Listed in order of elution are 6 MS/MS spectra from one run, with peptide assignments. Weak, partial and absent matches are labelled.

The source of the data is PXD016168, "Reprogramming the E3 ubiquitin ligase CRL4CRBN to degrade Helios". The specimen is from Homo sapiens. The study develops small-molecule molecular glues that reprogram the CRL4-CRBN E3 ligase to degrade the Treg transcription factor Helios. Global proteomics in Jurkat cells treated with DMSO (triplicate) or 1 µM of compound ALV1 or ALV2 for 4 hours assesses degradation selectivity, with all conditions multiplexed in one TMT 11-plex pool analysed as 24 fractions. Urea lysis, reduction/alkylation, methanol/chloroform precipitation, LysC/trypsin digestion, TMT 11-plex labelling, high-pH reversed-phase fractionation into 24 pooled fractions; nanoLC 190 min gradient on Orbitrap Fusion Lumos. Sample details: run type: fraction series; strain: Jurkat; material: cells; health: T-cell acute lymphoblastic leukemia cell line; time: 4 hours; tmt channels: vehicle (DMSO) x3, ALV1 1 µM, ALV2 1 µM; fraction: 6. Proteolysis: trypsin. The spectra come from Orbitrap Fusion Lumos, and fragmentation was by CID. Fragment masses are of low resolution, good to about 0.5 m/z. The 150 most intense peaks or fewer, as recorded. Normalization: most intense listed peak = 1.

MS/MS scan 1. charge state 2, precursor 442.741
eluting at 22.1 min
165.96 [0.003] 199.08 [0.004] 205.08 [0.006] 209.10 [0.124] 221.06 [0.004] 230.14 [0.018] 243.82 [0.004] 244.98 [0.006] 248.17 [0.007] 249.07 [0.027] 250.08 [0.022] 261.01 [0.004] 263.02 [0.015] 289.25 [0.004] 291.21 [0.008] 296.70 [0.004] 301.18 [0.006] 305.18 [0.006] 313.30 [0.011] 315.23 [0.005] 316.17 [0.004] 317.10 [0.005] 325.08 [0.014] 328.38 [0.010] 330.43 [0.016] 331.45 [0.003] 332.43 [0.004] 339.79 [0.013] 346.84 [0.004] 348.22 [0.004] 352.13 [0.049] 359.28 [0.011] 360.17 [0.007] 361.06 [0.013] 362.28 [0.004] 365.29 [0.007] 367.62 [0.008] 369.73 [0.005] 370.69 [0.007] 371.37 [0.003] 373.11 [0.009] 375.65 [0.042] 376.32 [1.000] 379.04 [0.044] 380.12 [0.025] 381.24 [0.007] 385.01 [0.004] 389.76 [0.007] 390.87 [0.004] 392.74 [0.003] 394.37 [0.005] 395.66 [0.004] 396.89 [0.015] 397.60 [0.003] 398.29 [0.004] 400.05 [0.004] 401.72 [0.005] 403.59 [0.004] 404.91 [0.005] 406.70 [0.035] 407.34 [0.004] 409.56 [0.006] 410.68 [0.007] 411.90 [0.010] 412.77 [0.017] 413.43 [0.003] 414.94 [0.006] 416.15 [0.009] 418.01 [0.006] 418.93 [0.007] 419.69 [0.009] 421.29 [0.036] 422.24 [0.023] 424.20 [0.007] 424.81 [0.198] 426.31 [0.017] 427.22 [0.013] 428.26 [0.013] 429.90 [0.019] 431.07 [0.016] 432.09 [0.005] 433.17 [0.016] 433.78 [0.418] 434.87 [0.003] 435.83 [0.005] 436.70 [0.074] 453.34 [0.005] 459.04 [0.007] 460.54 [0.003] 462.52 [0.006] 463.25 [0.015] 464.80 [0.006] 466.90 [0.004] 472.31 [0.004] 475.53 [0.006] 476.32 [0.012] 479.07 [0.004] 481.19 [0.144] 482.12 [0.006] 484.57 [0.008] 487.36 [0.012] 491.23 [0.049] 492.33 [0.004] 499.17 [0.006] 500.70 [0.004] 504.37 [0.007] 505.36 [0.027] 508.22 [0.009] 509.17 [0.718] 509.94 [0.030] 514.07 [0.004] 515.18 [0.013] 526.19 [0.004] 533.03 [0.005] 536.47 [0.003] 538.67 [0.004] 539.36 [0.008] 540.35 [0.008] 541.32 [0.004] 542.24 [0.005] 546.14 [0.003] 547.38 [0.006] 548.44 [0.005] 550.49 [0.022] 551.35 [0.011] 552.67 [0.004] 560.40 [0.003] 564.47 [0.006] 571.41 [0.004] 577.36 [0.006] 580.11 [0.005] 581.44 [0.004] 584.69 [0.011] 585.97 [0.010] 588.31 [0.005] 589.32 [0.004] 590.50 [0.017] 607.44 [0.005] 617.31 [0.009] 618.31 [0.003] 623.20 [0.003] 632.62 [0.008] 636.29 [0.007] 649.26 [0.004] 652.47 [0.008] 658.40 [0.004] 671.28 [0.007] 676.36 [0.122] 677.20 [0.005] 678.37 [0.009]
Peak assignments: no assignments
Assignment: no peptide assigned

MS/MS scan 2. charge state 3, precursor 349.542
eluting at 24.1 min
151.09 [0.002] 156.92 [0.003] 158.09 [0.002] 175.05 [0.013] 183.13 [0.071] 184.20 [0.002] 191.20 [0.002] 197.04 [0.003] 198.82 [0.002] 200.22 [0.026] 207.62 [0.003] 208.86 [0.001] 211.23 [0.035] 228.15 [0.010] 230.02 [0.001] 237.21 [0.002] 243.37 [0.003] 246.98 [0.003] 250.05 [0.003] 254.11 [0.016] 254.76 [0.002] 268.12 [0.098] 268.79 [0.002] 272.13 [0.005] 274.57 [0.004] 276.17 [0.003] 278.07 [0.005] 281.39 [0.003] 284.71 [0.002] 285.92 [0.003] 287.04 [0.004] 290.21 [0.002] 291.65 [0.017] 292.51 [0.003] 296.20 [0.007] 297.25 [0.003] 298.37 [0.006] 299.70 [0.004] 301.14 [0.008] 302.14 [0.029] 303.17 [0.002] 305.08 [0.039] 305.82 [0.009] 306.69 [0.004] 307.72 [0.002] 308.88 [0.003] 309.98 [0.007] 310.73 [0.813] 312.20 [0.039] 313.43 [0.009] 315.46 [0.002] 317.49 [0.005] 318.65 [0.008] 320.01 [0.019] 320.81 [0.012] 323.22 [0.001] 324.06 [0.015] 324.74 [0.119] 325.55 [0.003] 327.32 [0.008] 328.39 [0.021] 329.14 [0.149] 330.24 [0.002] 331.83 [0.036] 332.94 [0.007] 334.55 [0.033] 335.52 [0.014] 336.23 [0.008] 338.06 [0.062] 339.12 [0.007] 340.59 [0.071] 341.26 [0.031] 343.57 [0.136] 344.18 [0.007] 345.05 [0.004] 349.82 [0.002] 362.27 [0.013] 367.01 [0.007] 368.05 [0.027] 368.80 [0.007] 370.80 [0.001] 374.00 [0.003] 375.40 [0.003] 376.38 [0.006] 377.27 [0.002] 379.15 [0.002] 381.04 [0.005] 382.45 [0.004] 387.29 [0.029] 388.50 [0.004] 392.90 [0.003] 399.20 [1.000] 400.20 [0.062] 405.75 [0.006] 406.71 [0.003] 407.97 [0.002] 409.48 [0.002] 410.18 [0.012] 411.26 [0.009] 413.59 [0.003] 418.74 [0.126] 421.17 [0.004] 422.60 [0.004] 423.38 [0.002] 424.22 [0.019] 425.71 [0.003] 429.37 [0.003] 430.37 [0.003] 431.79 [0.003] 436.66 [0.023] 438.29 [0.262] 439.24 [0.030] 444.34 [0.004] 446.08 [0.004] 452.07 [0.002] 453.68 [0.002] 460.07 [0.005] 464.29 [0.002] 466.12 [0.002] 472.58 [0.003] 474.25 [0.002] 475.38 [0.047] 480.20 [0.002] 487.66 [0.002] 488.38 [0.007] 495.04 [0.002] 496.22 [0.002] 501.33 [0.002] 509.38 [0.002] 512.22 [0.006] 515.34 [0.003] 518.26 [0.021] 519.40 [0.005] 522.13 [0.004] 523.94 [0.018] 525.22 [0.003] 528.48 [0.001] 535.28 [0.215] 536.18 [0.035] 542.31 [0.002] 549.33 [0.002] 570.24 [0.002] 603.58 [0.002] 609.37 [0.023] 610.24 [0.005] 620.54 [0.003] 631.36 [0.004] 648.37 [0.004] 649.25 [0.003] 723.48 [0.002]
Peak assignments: no assignments
Assignment: none found

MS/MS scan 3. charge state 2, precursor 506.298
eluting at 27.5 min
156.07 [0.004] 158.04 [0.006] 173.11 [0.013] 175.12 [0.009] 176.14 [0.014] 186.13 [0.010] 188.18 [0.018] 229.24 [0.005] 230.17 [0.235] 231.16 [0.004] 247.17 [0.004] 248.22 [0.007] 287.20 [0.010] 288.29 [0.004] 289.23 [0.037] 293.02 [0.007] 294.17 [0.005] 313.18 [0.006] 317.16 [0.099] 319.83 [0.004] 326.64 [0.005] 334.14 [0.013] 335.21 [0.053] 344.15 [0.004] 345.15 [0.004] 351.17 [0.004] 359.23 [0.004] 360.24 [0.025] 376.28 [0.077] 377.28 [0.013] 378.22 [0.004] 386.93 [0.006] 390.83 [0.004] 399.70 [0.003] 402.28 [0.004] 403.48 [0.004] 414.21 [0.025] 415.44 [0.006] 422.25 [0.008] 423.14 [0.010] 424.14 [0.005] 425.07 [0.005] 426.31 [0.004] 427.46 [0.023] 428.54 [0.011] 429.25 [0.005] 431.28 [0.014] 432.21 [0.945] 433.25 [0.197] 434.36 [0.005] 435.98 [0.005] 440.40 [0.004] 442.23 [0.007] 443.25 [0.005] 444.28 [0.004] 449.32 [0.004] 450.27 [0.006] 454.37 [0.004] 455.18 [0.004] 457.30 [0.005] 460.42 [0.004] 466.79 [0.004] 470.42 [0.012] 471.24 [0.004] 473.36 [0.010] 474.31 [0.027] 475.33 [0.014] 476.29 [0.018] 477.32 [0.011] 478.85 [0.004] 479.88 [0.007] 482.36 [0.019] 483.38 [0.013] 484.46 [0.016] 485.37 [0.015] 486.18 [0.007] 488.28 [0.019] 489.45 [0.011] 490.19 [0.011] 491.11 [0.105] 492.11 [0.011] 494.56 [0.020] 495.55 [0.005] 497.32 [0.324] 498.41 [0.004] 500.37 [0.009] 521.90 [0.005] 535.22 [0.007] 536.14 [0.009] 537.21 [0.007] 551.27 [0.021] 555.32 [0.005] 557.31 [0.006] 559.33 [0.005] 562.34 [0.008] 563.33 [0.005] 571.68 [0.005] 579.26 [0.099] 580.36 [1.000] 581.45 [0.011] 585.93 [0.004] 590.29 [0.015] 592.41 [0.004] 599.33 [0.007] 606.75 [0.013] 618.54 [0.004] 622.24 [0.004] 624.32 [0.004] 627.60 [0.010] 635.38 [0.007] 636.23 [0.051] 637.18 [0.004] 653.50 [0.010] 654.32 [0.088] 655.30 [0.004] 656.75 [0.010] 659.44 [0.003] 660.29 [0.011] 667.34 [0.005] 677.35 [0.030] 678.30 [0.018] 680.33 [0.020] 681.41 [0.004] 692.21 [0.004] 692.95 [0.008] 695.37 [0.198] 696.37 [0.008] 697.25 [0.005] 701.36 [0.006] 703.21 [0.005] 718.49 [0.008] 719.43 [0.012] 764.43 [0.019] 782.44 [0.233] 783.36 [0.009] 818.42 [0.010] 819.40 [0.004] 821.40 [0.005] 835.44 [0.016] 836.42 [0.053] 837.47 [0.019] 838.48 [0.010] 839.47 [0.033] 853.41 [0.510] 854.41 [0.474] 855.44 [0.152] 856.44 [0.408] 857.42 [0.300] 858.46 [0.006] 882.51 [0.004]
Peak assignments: no assignments
Assignment: no peptide assigned

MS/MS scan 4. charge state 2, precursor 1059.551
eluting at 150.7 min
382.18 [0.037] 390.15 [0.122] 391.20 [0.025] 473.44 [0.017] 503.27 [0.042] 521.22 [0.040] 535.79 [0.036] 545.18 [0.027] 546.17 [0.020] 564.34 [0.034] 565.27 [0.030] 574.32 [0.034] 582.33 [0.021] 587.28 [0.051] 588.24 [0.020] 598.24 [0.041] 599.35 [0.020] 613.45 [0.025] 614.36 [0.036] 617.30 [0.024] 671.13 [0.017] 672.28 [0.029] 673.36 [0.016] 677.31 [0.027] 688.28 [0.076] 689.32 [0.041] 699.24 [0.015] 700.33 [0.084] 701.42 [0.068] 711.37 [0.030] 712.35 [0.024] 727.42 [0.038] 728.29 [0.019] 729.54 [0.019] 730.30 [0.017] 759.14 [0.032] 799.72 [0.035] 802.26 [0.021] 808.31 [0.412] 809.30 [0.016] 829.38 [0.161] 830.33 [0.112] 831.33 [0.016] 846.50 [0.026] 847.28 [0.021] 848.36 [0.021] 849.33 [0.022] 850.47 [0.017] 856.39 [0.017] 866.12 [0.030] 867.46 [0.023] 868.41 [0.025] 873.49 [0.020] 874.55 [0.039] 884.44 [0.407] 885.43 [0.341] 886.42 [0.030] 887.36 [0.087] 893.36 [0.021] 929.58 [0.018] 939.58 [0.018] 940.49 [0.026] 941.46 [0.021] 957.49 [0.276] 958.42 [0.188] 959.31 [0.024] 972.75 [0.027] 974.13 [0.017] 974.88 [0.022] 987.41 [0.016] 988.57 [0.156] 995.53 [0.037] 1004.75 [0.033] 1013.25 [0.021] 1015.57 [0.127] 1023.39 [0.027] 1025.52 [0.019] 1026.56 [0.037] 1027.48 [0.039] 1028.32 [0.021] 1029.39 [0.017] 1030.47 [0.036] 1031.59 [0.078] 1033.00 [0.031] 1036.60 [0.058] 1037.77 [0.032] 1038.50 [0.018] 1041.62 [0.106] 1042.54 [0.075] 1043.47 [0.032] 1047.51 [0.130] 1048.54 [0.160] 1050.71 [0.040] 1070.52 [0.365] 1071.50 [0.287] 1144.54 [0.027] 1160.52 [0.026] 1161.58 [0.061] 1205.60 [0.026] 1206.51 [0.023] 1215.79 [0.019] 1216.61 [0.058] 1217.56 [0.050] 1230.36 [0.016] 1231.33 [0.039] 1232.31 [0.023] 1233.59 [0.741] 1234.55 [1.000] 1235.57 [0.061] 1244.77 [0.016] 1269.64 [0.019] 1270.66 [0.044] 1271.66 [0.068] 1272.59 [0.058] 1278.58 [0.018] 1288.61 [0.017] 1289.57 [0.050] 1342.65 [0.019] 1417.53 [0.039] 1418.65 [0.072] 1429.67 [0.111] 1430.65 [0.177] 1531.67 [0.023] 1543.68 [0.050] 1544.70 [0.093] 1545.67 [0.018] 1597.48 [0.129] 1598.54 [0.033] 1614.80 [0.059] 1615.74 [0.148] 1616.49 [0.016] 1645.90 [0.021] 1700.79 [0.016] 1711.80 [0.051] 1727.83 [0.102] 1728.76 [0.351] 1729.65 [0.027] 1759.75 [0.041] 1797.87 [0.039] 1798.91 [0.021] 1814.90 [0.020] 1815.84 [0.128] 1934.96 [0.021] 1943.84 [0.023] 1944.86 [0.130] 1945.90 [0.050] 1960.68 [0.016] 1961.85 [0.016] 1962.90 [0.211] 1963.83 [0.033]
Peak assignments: no assignments
Assignment: none found

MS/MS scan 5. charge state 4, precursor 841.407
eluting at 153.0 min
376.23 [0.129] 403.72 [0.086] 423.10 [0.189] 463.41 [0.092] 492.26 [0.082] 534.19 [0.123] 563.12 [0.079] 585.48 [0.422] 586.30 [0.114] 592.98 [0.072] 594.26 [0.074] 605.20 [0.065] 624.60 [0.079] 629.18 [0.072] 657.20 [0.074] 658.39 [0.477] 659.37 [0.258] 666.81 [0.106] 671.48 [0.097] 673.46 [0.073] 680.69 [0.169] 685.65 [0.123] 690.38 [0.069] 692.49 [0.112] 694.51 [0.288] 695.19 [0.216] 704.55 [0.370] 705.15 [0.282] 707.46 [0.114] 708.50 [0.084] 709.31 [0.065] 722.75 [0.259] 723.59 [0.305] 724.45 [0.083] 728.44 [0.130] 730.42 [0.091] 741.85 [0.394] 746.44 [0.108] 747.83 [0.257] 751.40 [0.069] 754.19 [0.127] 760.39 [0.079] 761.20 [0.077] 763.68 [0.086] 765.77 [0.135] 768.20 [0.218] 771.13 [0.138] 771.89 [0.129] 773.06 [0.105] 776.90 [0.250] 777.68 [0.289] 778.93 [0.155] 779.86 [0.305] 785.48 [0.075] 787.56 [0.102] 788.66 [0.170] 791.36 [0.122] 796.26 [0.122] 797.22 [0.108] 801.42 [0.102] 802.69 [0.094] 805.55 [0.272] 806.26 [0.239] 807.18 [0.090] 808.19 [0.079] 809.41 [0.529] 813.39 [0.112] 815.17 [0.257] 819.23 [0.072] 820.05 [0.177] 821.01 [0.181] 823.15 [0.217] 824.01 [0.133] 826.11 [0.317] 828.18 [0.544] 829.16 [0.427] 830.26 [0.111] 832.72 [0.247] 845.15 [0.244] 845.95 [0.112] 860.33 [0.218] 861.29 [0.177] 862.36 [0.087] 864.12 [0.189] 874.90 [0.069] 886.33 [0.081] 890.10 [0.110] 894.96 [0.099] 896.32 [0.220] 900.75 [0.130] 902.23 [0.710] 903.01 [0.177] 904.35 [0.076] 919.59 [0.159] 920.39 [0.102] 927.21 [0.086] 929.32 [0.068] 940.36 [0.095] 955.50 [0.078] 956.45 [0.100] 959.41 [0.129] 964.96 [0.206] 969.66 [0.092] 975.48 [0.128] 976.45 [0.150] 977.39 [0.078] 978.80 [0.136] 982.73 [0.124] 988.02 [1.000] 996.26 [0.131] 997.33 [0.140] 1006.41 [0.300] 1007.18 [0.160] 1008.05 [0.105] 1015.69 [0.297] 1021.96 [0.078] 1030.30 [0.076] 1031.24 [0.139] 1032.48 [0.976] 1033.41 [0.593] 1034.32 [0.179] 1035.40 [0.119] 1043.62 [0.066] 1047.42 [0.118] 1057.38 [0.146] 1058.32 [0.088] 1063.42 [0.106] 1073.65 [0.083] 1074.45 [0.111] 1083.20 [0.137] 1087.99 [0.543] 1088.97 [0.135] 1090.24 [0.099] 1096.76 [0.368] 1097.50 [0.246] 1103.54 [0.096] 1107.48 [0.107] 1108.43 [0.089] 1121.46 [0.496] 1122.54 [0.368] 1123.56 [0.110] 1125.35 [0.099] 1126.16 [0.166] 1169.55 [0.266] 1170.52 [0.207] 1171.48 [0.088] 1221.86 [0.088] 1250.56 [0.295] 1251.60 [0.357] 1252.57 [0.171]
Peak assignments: no assignments
Assignment: none found

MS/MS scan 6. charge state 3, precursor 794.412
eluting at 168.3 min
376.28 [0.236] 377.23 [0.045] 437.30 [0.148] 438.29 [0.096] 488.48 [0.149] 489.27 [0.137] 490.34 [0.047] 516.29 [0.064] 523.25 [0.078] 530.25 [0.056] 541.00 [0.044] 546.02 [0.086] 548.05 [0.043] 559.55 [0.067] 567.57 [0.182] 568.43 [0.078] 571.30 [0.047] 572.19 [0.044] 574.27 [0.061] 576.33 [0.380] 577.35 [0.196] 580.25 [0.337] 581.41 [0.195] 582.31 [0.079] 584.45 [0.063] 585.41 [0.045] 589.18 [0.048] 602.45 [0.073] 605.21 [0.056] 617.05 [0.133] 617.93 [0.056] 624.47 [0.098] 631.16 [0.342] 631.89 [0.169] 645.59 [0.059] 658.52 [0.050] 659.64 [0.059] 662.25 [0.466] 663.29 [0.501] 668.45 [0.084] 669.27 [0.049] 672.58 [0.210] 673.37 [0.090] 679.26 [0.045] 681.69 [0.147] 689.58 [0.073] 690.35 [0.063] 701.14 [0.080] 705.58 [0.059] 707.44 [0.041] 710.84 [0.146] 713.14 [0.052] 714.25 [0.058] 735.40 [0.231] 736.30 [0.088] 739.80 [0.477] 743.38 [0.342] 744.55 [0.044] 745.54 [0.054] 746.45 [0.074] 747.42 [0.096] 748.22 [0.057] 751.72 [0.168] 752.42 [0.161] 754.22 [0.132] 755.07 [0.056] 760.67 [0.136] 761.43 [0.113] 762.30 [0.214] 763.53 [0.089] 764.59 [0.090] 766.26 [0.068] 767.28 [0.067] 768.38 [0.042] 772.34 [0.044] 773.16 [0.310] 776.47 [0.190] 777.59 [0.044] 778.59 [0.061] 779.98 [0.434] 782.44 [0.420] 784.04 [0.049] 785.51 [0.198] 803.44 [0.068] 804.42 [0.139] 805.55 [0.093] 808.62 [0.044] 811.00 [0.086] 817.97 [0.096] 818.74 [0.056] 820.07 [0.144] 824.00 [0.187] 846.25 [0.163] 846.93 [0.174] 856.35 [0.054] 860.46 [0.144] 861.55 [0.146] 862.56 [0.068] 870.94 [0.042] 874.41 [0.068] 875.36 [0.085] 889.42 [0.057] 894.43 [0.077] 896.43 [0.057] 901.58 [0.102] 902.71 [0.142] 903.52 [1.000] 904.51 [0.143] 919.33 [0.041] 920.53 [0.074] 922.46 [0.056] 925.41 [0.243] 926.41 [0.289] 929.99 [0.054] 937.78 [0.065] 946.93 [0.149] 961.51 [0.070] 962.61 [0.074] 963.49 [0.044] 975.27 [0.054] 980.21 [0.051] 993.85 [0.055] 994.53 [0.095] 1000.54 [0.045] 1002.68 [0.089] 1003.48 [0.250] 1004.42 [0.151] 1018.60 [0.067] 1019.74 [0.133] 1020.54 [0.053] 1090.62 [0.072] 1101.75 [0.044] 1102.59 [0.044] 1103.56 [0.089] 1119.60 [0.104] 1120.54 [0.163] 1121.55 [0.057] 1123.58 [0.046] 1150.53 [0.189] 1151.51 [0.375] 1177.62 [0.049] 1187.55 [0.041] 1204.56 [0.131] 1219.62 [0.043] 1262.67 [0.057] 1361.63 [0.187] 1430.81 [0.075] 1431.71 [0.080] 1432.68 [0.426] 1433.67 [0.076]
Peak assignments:
| m/z | ion |
|---|---|
| 376.28 | y1 |
| 377.23 | y1 isotope |
| 523.25 | y2 |
| 546.02 | y7++ |
| 580.25 | y3 |
| 663.29 | y9++ |
| 735.40 | b5 |
| 736.30 | b5 isotope |
| 739.80 | y11++ |
| 743.38 | y4 |
| 744.55 | y4 isotope |
| 804.42 | a6 |
| 811.00 | b14-H2O++ |
| 820.07 | b14++ |
| 824.00 | y13++ |
| 874.41 | y14++ |
| 901.58 | b15++ |
| 903.52 | b7 |
| 904.51 | b7 isotope |
| 994.53 | b17-H2O++ |
| 1000.54 | b8 |
| 1003.48 | y6 |
| 1004.42 | y6 isotope |
| 1090.62 | y7 |
| 1177.62 | y8 |
| 1204.56 | b10 |
Assignment: (tmt)-ISFGTPAPGFSSM(ox)LYGM(ox)K(tmt)
How sure: very likely
Competing matches: none close
Elemental formula: C103[13C]8H171N21[15N]2O30S2
Theoretical neutral mass: 2380.2213 Da
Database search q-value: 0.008